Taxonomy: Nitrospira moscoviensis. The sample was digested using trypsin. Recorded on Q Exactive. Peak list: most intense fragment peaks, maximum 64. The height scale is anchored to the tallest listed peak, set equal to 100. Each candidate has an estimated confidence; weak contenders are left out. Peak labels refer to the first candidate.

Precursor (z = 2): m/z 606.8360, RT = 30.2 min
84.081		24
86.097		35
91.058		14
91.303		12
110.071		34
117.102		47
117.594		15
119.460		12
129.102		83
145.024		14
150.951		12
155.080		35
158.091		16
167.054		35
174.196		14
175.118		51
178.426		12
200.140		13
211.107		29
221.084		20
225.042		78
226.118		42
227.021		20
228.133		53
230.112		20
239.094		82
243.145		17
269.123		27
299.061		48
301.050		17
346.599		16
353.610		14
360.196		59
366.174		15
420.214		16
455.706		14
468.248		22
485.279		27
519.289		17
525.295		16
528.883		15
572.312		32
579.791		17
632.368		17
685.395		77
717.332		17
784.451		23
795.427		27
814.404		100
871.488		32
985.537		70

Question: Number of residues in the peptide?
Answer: Its length is 11 residues.

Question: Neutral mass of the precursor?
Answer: First m/z − 1.00728, then × 2: 1211.657 Da.

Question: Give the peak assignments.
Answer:
mz,ion
86.10,immonium L/I
158.09,y1-NH3
175.12,y1
200.14,a2
211.11,b2-NH3
228.13,b2
468.25,y4-NH3
485.28,y4
572.31,y5
685.40,y6
871.49,y8
985.54,y9

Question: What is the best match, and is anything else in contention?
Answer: VQNSVLSPNVR
Assignment confidence: very high, 99%

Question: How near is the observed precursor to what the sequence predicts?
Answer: The theoretical m/z is 606.8384, which gives an error of -3.9 ppm.

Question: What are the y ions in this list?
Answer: y1, y4, y5, y6, y8 and y9.

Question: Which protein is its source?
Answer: Glucose-1-phosphate adenylyltransferase (glgC1, A0A0K2GD78), residues 326 to 336.